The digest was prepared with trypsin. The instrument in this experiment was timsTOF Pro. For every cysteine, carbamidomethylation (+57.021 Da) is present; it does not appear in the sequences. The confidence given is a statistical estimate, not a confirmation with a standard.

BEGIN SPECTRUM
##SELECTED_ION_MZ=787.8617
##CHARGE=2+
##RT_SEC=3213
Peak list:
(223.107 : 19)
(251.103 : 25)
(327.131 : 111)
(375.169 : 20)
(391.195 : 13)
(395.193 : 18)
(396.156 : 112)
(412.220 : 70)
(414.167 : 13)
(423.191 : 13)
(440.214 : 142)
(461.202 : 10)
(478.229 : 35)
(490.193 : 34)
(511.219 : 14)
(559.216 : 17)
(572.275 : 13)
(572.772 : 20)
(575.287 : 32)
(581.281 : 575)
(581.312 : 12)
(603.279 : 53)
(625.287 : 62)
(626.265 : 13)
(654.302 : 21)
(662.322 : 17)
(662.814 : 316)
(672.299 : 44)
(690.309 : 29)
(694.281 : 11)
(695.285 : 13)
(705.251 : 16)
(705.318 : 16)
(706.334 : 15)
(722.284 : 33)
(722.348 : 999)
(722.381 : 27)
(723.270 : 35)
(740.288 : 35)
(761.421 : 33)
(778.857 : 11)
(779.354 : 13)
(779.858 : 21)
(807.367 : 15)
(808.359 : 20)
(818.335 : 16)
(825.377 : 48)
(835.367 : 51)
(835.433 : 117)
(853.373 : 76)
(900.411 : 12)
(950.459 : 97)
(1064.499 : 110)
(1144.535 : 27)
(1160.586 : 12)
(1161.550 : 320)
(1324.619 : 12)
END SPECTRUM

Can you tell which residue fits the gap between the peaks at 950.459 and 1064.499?
The peaks are 114.040 apart, matching asparagine (N) with residue mass 114.043.

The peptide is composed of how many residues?
Length: 13 residues.

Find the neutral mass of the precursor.
1573.709 Da = 2 × (m/z − 1.00728).

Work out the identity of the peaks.
223.107 is a2, 251.103 is b2, 327.131 is int PND, 375.169 is int YPN, 391.195 is y3, 396.156 is b3-H2O, 414.167 is b3, 440.214 is int PNDI, 461.202 is y4-NH3, 478.229 is y4, 490.193 is int YPND, 511.219 is b4, 572.275 is y10-H2O++, 572.772 is y10-NH3++, 581.281 is y10++, 654.302 is y11-NH3++, 662.814 is y11++, 705.318 is y6-NH3, 706.334 is y12++, 722.284 is b6-H2O, 722.348 is y6, 723.270 is b6-NH3, 740.288 is b6, 778.857 is prec-H2O++, 779.354 is prec-NH3++, 779.858 is prec-NH3++ iso1, 825.377 is a7, 835.367 is b7-H2O, 835.433 is y7, 853.373 is b7, 950.459 is y8, 1064.499 is y9, 1144.535 is y10-NH3, 1161.550 is y10, 1324.619 is y11

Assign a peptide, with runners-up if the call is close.
YSYPNDIPFSESR - confident

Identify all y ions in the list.
y3, y4, y6, y7, y8, y9, y10, y11 and y12.

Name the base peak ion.
Assignment for m/z 722.348: y6, i.e. the last 6 residues (PFSESR), charge 1+.

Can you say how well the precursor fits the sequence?
m/z calculated: 787.8597. Resulting error: +2.5 ppm.

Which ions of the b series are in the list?
b2, b3, b4, b6 and b7.